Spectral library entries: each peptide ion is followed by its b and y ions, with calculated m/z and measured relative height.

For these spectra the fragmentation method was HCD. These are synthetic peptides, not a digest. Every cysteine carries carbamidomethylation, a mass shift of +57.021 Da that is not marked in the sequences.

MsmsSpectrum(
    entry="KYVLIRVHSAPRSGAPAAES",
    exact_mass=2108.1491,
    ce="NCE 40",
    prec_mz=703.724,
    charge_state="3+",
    mz_array=[106.050,235.092,292.166,306.130,391.234,474.219,504.318,505.319,548.835,584.353,617.402,619.300,632.880,746.884,773.503,782.957,803.426,818.476,859.968,867.002,902.521,909.503,938.039,942.464,991.034,1002.560,1009.631,1013.501,1100.533,1167.700,1237.592,1336.660],
    intensity_array=[0.95,0.11,0.27,0.05,0.23,0.27,0.12,0.05,0.04,0.05,0.07,0.05,0.05,0.13,0.11,0.17,0.25,0.64,0.73,0.26,0.71,1.00,0.30,0.20,0.68,0.11,0.11,0.13,0.25,0.12,0.11,0.08],
    annotation=["y1","y2","b2","y3","b3","y5","b4","b8^2","b9^2","b10^2","b5","y13^2","b11^2","y15^2","b6","b14^2","y16^2","b15^2","y17^2","b16^2","b17^2","y18^2","b18^2","y10","y19^2","b19^2","b8","y11","y12","b10","y13","y14"]
)

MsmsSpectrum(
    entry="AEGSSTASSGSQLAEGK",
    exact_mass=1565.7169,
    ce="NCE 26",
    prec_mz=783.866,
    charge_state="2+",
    mz_array=[147.113,201.087,204.134,258.108,333.177,345.140,404.214,432.173,517.298,533.220,604.257,611.799,645.357,683.826,691.289,732.389,748.347,778.321,789.410,835.343,876.442,922.375,963.474,1034.511,1050.433,1135.559,1163.517,1222.591,1234.555,1309.623,1363.597,1366.645,1420.619],
    intensity_array=[0.04,0.25,0.30,0.13,0.22,0.20,0.30,0.06,0.13,0.08,0.10,0.03,0.06,0.11,0.05,0.09,0.07,0.03,0.38,0.01,0.50,0.01,1.00,0.60,0.03,0.35,0.07,0.31,0.05,0.05,0.06,0.14,0.01],
    annotation=["y1","b2","y2","b3","y3","b4","y4","b5","y5","b6","b7","y13^2","y6","y15^2","b8","y7","y16^2","b9","y8","b10","y9","b11","y10","y11","b12","y12","b13","y13","b14","y14","b15","y15","b16"]
)

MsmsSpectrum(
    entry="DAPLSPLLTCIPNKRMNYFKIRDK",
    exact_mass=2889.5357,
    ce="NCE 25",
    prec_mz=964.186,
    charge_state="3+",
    mz_array=[147.113,187.071,284.124,397.208,484.240,694.377,807.461,855.467,912.009,992.024,1042.548,1043.035,1099.090,1155.632,1204.159,1247.675,1304.217,1352.743],
    intensity_array=[0.02,0.03,0.18,0.10,0.20,0.01,0.04,0.11,0.03,0.08,0.23,0.18,0.10,0.06,1.00,0.27,0.06,0.04],
    annotation=["y1","b2","b3","b4","b5","b7","b8","y13^2","y14^2","y15^2","y16^2","b18^2","y17^2","y18^2","y19^2","y20^2","y21^2","y22^2"]
)

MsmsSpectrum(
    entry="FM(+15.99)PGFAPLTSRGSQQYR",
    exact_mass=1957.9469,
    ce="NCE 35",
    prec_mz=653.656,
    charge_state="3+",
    mz_array=[175.119,295.111,338.182,466.241,491.247,541.771,594.299,646.839,682.357,738.353,755.892,784.402,832.929,877.428,894.454,1065.507,1292.671],
    intensity_array=[0.08,0.08,0.01,0.01,0.01,0.01,0.01,0.12,0.08,0.02,0.07,0.13,1.00,0.01,0.01,0.02,0.01],
    annotation=["y1","b2","y2","y3","y8^2","y9^2","y4","y11^2","y12^2","y6","y13^2","y14^2","y15^2","b8","y7","b10","y11"]
)

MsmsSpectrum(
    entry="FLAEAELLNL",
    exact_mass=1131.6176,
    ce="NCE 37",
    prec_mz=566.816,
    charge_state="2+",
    mz_array=[132.102,246.145,261.160,332.197,461.239,532.277,661.319,774.403],
    intensity_array=[0.72,0.56,1.00,0.32,0.37,0.26,0.48,0.16],
    annotation=["y1","y2","b2","b3","b4","b5","b6","b7"]
)

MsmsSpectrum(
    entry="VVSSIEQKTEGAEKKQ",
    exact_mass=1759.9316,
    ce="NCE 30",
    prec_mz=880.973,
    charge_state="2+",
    mz_array=[199.144,275.171,403.266,532.309,615.322,615.335,638.331,660.367,738.389,743.393,781.905,789.410,807.938,831.439,890.458,1018.553,1146.611,1275.654,1358.680],
    intensity_array=[0.35,0.77,0.47,0.25,0.19,0.19,0.21,0.24,0.18,0.24,1.00,0.20,0.96,0.53,0.34,0.23,0.27,0.53,0.20],
    annotation=["b2","y2","y3","y4","b12^2","b6","y11^2","y6","y13^2","b7","y14^2","y7","b15^2","y15^2","y8","y9","y10","y11","b13"]
)

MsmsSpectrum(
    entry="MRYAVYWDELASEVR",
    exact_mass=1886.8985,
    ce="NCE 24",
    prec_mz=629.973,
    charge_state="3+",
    mz_array=[175.119,274.187,281.153,288.149,337.695,402.217,403.230,451.212,459.730,485.734,490.262,522.249,543.247,552.770,561.299,607.769,621.318,634.301,664.311,674.383,699.829,784.381,803.426,918.453,970.460,1085.487,1104.532,1214.530],
    intensity_array=[0.05,0.10,0.01,0.01,0.04,0.01,0.10,0.01,0.01,0.05,0.55,0.04,0.12,0.05,1.00,0.22,0.37,0.03,0.05,0.39,0.03,0.54,0.24,0.31,0.16,0.15,0.05,0.32],
    annotation=["y1","y2","y5^2","b2","y6^2","y7^2","y3","b3","y8^2","b7^2","y4","b4","b8^2","y9^2","y5","b9^2","b5","y10^2","b10^2","y6","b11^2","b6","y7","y8","b7","b8","y9","b9"]
)

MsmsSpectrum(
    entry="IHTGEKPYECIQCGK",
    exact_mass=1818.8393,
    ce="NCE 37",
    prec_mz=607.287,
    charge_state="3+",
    mz_array=[147.113,204.134,251.150,352.198,364.165,492.223,529.226,538.262,577.752,605.308,641.800,666.357,734.832,765.338,785.355,894.381,1057.444,1154.497,1215.546],
    intensity_array=[0.15,0.24,1.00,0.09,0.44,0.21,0.02,0.05,0.11,0.15,0.09,0.02,0.06,0.26,0.13,0.24,0.16,0.59,0.02],
    annotation=["y1","y2","b2","b3","y3","y4","y8^2","b5","y9^2","y5","y10^2","b6","y12^2","y6","y13^2","y7","y8","y9","b10"]
)

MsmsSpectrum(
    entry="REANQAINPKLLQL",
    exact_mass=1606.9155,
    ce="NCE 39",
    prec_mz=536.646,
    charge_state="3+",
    mz_array=[132.102,179.098,236.119,260.160,286.151,300.148,335.667,357.188,373.245,392.209,449.230,471.231,497.757,599.290,614.424,618.346,670.327,674.888,711.476,783.411,825.519,897.454,994.506,1122.601],
    intensity_array=[0.44,0.01,0.26,0.07,0.23,0.32,0.13,0.26,0.02,0.02,0.01,0.67,0.03,1.00,0.04,0.20,0.91,0.07,0.17,0.28,0.04,0.44,0.03,0.02],
    annotation=["y1","b3^2","b4^2","y2","b2","b5^2","b6^2","b3","y3","b7^2","b8^2","b4","b9^2","b5","y5","b11^2","b6","b12^2","y6","b7","y7","b8","b9","b10"]
)

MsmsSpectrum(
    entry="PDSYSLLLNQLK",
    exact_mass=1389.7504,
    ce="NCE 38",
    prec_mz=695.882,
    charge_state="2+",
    mz_array=[147.113,213.087,260.197,300.119,388.255,463.182,502.298,550.214,615.382,663.298,728.466,776.383,841.551,928.583,1178.678,1293.705],
    intensity_array=[0.35,1.00,0.18,0.68,0.13,0.05,0.38,0.05,0.44,0.06,0.24,0.05,0.12,0.27,0.09,0.11],
    annotation=["y1","b2","y2","b3","y3","b4","y4","b5","y5","b6","y6","b7","y7","y8","y10","y11"]
)

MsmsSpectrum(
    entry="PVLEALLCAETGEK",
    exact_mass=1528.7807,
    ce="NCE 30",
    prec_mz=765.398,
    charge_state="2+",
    mz_array=[147.113,197.128,310.213,434.225,439.255,510.292,623.376,634.304,794.335,907.419,1020.503,1091.540,1220.583,1333.667],
    intensity_array=[0.51,1.00,0.37,0.15,0.40,0.27,0.19,0.18,0.38,0.39,0.34,0.47,0.39,0.44],
    annotation=["y1","b2","b3","y4","b4","b5","b6","y6","y7","y8","y9","y10","y11","y12"]
)